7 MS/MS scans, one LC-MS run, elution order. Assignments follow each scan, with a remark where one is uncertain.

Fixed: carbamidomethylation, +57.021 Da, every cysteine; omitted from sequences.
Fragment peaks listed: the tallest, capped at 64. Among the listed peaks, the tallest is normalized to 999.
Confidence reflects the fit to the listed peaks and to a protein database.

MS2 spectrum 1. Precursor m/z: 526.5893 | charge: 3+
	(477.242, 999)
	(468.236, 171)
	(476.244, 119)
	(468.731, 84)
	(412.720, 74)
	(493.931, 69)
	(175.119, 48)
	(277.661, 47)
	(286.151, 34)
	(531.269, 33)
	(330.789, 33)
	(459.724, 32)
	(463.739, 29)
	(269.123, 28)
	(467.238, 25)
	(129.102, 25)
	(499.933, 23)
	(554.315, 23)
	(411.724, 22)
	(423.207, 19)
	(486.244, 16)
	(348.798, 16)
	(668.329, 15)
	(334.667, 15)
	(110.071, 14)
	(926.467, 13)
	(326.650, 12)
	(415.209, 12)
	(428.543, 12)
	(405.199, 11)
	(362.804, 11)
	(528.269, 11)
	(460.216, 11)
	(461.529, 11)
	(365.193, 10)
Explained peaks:
- 175.12: y1
- 477.24: y4
- 415.21: y8++
- 926.47: y9
- 463.74: y9++
- 326.65: b5++
- 460.22: y4-NH3
- 554.32: b5-H3PO4
- 277.66: b5-H3PO4++
- 493.93: parent-H3PO4+++
Interpretation: ARSRT[Phospho]PPSAPSQSR
Assignment confidence: 70%
Other possibilities: ARS[Phospho]RTPPSAPSQSR (confidence 20%)
The doubt is over which residue is modified.

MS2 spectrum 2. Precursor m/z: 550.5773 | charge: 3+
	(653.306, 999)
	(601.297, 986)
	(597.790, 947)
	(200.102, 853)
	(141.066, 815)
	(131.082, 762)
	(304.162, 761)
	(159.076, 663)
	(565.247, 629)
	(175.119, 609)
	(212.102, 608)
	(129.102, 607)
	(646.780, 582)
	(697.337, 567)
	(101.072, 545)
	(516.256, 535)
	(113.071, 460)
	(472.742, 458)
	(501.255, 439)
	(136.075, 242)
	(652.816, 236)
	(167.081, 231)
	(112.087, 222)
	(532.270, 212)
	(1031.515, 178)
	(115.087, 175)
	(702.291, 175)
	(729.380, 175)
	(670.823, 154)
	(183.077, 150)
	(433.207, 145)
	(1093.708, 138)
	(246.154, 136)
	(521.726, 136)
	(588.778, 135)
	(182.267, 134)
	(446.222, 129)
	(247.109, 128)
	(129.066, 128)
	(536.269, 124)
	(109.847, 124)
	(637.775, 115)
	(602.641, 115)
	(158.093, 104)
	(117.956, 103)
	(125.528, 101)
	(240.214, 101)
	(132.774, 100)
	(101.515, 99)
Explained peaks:
- 175.12: y1
- 304.16: y2
- 433.21: y3
- 532.27: y4
- 521.73: y8++
- 565.25: y9++
- 646.78: y10++
- 159.08: b2
- 158.09: y1-NH3
- 601.30: y5-H3PO4
- 729.38: y6-H3PO4
- 472.74: y8-H3PO4++
- 1031.52: y9-H3PO4
- 516.26: y9-H3PO4++
- 597.79: y10-H3PO4++
- 637.78: y10-H2O++
- 702.29: y11-NH3++
- 697.34: y12-H3PO4++
- 141.07: b2-H2O
- 212.10: b3-H2O
- 131.08: a2
- 200.10: internal-AQ
- 101.07: Q immonium
- 112.09: R-NH3 immonium
- 136.08: Y immonium
Interpretation: GTAQYSSQKS[Phospho]VEER
Assignment confidence: 98%
Other possibilities: none found
Order not fixed by the main ion series: G1-T2, A3-Q4, S7-S10

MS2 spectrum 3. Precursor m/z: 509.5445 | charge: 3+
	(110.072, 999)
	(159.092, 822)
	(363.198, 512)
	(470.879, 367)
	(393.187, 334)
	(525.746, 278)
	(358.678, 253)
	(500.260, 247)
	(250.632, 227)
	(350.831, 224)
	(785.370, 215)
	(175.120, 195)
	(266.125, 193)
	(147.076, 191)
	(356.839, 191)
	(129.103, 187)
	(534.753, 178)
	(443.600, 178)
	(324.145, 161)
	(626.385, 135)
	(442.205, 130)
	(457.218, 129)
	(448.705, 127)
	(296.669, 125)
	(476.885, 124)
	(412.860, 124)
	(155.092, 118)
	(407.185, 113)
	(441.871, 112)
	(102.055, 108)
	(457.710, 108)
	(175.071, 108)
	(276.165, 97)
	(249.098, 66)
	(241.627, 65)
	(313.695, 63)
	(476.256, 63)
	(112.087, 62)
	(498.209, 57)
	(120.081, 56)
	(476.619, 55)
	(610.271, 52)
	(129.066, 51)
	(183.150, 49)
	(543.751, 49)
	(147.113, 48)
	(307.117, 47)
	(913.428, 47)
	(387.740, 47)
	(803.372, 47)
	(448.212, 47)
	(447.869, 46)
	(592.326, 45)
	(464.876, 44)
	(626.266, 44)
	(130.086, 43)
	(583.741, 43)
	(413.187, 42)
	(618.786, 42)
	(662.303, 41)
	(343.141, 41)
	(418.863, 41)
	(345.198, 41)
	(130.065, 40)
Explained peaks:
- 175.12: y1
- 276.17: y2
- 363.20: y3
- 500.26: y4
- 250.63: y4++
- 583.74: y9++
- 175.07: b2
- 498.21: b4
- 626.27: b5
- 241.63: y4-H2O++
- 358.68: y6-H3PO4++
- 803.37: y7-H3PO4
- 534.75: y9-H3PO4++
- 343.14: b3-H2O
- 147.08: a2
- 476.89: parent-H3PO4+++
- 266.13: internal-HQ
- 324.15: internal-WH
- 110.07: H immonium
- 112.09: R-NH3 immonium
- 120.08: F immonium
- 159.09: W immonium
Interpretation: SSWHQSS[Phospho]FHSTR
Assignment confidence: 80%
Other possibilities: SSWHQS[Phospho]SFHSTR (confidence 20%)
The doubt is over which residue is modified.

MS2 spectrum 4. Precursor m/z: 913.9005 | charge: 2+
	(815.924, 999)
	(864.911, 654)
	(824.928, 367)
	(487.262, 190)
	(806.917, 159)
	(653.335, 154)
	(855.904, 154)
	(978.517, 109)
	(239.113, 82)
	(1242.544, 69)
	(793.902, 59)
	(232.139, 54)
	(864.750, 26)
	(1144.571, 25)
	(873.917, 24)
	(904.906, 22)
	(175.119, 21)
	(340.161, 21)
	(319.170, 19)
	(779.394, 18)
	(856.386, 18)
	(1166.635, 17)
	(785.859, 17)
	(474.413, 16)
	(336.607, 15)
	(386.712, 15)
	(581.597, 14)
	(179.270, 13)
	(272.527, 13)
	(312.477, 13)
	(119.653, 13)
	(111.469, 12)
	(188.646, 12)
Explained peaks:
- 175.12: y1
- 232.14: y2
- 319.17: y3
- 487.26: y5
- 239.11: b2
- 340.16: b3
- 653.34: y7-H3PO4
- 978.52: b10-H3PO4
- 1242.54: b12-H3PO4
- 864.91: parent-H3PO4++
- 904.91: parent-H2O++
Interpretation: THTTALAGRS[Phospho]PS[Phospho]PASGR
Assignment confidence: 80%
Other possibilities: THTT[Phospho]ALAGRSPS[Phospho]PASGR (confidence 5%)
The doubt is over which residue is modified.

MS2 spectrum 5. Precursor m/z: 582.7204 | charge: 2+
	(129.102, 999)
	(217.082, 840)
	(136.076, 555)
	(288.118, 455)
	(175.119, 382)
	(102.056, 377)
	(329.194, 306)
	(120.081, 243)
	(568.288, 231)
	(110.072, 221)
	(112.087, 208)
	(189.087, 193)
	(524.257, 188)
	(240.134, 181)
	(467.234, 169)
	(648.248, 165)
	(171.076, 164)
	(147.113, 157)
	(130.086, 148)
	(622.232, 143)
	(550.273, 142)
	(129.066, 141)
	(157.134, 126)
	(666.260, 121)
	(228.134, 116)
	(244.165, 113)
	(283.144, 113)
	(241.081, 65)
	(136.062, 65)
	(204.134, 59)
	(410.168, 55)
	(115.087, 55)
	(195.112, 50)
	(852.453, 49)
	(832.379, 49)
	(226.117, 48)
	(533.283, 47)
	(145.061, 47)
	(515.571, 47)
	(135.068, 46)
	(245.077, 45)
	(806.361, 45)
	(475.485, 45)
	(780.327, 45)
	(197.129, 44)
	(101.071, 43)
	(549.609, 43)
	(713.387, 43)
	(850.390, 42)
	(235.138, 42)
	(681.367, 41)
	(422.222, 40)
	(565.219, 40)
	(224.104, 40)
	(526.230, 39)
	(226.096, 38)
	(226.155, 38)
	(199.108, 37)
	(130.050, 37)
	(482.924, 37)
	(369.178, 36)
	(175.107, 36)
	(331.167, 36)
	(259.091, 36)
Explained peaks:
- 175.12: y1
- 329.19: y3
- 217.08: b2
- 288.12: b3
- 565.22: y5-H3PO4
- 666.26: y6-H3PO4
- 850.39: y8-H3PO4
- 189.09: a2
- 112.09: R-NH3 immonium
Interpretation: TDALTS[Phospho]S[Phospho]PGR
Assignment confidence: 40%
Other possibilities: TDALT[Phospho]SS[Phospho]PGR (confidence 35%); TDALT[Phospho]S[Phospho]SPGR (confidence 20%)
The doubt is over which residue is modified.

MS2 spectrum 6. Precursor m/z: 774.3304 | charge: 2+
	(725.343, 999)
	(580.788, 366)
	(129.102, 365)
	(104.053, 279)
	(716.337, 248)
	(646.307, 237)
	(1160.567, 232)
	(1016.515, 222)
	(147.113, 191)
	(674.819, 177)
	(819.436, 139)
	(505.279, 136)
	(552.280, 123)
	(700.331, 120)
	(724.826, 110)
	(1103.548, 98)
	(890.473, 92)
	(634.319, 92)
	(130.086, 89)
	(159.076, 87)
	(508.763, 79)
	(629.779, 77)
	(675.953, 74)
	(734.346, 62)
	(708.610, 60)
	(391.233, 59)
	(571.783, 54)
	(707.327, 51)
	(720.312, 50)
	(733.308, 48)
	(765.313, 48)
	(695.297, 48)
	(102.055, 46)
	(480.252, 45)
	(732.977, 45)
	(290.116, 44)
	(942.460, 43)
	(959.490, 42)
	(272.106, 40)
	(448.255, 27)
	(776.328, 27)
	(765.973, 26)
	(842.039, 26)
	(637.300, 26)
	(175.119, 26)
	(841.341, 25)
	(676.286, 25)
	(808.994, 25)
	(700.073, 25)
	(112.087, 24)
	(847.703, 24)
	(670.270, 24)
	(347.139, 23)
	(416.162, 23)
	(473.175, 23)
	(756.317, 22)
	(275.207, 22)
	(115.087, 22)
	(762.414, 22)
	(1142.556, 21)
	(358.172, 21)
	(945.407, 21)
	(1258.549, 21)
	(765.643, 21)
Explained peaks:
- 147.11: y1
- 391.23: y3
- 448.26: y4
- 505.28: y5
- 634.32: y6
- 762.41: y7
- 819.44: y8
- 890.47: y9
- 1258.55: y13
- 629.78: y13++
- 695.30: y14++
- 159.08: b2
- 290.12: b3
- 347.14: b4
- 129.10: y1-H2O
- 130.09: y1-NH3
- 959.49: y10-H3PO4
- 480.25: y10-H3PO4++
- 1016.52: y11-H3PO4
- 508.76: y11-H3PO4++
- 1103.55: y12-H3PO4
- 552.28: y12-H3PO4++
- 1160.57: y13-H3PO4
- 580.79: y13-H3PO4++
- 646.31: y14-H3PO4++
- 674.82: y15-H3PO4++
- 272.11: b3-H2O
- 416.16: b5-H2O
- 945.41: b11-H3PO4
- 725.34: parent-H3PO4++
- 102.06: E immonium
- 104.05: M immonium
Interpretation: TGMGSGS[Phospho]AGKEGGPFK
Assignment confidence: 98%
Other possibilities: none found
Order not fixed by the main ion series: T1-G2, S5-S7, P14-F15

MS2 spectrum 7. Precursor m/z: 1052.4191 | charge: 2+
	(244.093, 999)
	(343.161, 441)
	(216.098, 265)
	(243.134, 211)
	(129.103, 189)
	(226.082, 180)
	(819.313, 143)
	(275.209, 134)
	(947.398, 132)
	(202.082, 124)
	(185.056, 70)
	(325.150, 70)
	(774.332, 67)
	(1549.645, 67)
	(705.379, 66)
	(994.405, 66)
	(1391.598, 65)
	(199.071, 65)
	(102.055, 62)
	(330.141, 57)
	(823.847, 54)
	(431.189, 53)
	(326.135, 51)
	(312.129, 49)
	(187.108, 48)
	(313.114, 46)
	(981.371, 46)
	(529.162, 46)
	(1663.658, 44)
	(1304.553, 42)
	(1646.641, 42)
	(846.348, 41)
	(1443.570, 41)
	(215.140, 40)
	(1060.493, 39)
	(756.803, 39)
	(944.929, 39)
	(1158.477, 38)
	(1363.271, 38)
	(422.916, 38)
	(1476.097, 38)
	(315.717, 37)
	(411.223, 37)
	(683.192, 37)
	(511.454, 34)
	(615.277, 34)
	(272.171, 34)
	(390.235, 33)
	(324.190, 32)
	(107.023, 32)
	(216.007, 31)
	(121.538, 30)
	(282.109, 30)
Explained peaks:
- 529.16: y4
- 1158.48: y10
- 244.09: b2
- 343.16: b3
- 615.28: b6
- 202.08: y2-H3PO4
- 330.14: y3-H3PO4
- 431.19: y4-H3PO4
- 683.19: y6-H2O
- 819.31: y8-H3PO4
- 947.40: y9-H3PO4
- 1060.49: y10-H3PO4
- 1304.55: y12-H3PO4
- 1391.60: y13-H3PO4
- 1549.65: y15-H3PO4
- 226.08: b2-H2O
- 325.15: b3-H2O
- 326.14: b3-NH3
- 216.10: a2
- 102.06: E immonium
Interpretation: NEVNGTSEDIKSEGDTQS[Phospho]N
Assignment confidence: 95%
Other possibilities: none found
Order not fixed by the main ion series: N1-E2, N4-T6, S7-D9, I10-D15, T16-N19

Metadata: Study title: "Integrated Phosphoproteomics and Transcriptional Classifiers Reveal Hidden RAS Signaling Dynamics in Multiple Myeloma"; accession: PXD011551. The sample derives from Homo sapiens. Phosphoproteomics of human multiple myeloma cell lines to study RAS-related signaling. Here two lines, MM.1S and AMO-1, are profiled in three biological replicates each, label-free. Cells lysed in guanidine HCl, trypsin digested, desalted on C18, phosphopeptides enriched by Fe3+-IMAC; nanoLC 3.5 h gradient on C18, Q Exactive Plus, data-dependent HCD, label-free. Conditions of this sample: health: multiple myeloma; strain: MM.1S; extract: phosphopeptide enrichment (Fe3+-IMAC). The protease used was trypsin. MS/MS on Q Exactive Plus, fragmentation by HCD.